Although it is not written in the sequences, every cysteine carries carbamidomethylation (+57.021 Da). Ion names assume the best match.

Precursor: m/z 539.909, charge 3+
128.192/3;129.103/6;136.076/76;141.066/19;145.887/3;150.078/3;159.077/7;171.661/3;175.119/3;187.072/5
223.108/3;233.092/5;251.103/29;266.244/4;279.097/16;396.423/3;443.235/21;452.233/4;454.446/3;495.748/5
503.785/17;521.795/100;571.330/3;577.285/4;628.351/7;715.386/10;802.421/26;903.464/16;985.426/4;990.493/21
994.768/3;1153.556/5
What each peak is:
immonium Y: 136.08
a2: 159.08
y1: 175.12
b2: 187.07
int(YS-CO): 223.11
int(YS-H2O): 233.09
int(YS): 251.10
int(DY): 279.10
y4: 443.24
y9^2+: 452.23
y10^2+: 495.75
y5: 571.33
y11^2+: 577.29
y6: 628.35
y7: 715.39
y8: 802.42
y9: 903.46
y10: 990.49
y11: 1153.56
Sequence: ADYDYSTSSGKGPNR - 0.99
Elemental formula: C67H100N20O27; Monoisotopic mass: 1616.7067 Da; Explained intensity: 61%; Peptide ends: one end was not made by the enzyme

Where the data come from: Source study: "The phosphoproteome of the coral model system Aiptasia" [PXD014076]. The biological source of the sample is Exaiptasia diaphana. Sample details: material: whole anemones; extract: TiO2 phosphopeptide enrichment after high pH fractionation. Protein digestion was performed with trypsin. Note that fragments of known charge are reported as if singly charged.